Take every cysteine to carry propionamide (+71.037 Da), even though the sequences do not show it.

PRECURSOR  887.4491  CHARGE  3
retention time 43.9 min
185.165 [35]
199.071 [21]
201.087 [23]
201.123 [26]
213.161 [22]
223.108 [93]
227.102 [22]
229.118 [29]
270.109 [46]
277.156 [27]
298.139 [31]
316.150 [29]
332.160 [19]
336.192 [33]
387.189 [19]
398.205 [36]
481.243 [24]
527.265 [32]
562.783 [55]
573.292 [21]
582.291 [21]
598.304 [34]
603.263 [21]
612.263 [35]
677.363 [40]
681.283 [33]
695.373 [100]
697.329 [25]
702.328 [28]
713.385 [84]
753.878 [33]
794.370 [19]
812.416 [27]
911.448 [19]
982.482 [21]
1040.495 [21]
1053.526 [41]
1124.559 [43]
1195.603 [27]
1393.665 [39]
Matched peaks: 223.108: y2 | 336.192: y3 | 398.205: b5 | 713.385: b8 | 982.482: b11 | 1053.526: b12 | 1124.559: b13 | 1195.603: b14 | 481.243: b6-H2O | 582.291: b7-H2O | 695.373: b8-H2O | 1393.665: b16-H2O | 185.165: internal-LV-CO | 201.087: internal-AE | 201.123: internal-SL | 213.161: internal-LV | 229.118: internal-VE | 270.109: internal-PDG | 298.139: internal-VES-H2O | 316.150: internal-VES | 387.189: internal-SEVA
Possible sequences:
#1 TGPAATTLPDGAAAESLVESSEVAVIGF (very likely, 90%)
Modifications: none | Molecular formula: C116H186N28O43 | Theoretical neutral mass: 2659.3229 Da | Precursor error: +1.0 ppm | Intensity explained: 61% | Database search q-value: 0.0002 | Protein match: Protein disulfide-isomerase (P4HB, P07237) | Location: 133-160 | Species: Homo sapiens | Measured neutral mass: 2659.325 Da | Cleavage: one end was not made by the enzyme

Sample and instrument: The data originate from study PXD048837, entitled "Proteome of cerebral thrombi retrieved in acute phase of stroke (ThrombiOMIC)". Sample organism: Homo sapiens. Recorded for this sample: material: cerebral thrombus; clinical group: acute ischemic stroke with large vessel occlusion; treatment: mechanical thrombectomy; extract: gel portion 130-40 kDa, in-gel tryptic digest. Digested with trypsin. Which instrument and fragmentation? Q Exactive and HCD.